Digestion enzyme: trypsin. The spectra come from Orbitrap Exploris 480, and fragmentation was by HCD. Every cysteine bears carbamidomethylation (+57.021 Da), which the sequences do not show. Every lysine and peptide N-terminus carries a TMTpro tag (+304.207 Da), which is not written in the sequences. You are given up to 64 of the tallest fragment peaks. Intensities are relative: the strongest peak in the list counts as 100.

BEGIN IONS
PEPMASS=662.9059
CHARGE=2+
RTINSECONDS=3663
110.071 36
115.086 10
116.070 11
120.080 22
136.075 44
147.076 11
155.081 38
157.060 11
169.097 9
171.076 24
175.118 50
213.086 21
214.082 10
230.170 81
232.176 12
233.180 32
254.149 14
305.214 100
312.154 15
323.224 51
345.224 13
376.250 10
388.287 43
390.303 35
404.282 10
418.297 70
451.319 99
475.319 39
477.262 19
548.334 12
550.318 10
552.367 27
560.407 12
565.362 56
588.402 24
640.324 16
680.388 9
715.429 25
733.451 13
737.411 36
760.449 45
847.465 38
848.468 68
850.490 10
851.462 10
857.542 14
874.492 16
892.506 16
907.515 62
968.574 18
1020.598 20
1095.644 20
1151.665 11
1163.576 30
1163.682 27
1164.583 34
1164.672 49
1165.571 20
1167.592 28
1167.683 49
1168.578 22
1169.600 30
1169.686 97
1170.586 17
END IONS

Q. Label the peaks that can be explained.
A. whole tag = 305.214, y1 = 451.319, b1 = 418.297, y6 = 907.515, y2 = 565.362, b5 = 760.449, b2 = 475.319, y4 = 737.411, a1 = 390.303, b3 = 588.402, b6 = 874.492, y2-NH3 = 548.334, a3 = 560.407, y5 = 850.490, y3 = 680.388

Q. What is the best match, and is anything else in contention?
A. LGLGN(deam)NK, almost certain